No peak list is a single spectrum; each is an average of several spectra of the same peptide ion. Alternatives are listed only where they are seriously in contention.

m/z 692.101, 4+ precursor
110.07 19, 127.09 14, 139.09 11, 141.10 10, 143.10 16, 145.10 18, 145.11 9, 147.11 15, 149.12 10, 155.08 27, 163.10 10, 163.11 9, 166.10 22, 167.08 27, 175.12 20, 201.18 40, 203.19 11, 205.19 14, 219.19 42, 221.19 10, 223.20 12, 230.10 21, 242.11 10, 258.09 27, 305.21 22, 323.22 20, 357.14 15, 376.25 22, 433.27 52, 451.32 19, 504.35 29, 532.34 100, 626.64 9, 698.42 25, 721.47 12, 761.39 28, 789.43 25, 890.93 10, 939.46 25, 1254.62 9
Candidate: (+304.21)-AGVPC(+57.02)VPGSDGPLGDDMDK(+304.21)NR - secure
Calculated mass: 2764.3734 Da
Bonds covered: 10 of 20
Protein: Biotin carboxylase (accC, P24182)
Organism: Escherichia coli
Explained peaks: int. PG-CO at 127.09, int. PG at 155.08, y1 at 175.12, int. PC(+57.02)-CO at 230.10, int. PGS at 242.11, int. PC(+57.02) at 258.09, tag ion at 305.21, int. PGSD at 357.14, b1 at 376.25, b2 at 433.27, a3 at 504.35, b3 at 532.34, y15(3+) at 626.64, y3 at 721.47, y11(2+) at 761.39, b5 at 789.43, y14(2+) at 890.93, y15(2+) at 939.46, y8 at 1254.62

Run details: Organism(s): Escherichia coli. Peptides were fragmented with HCD.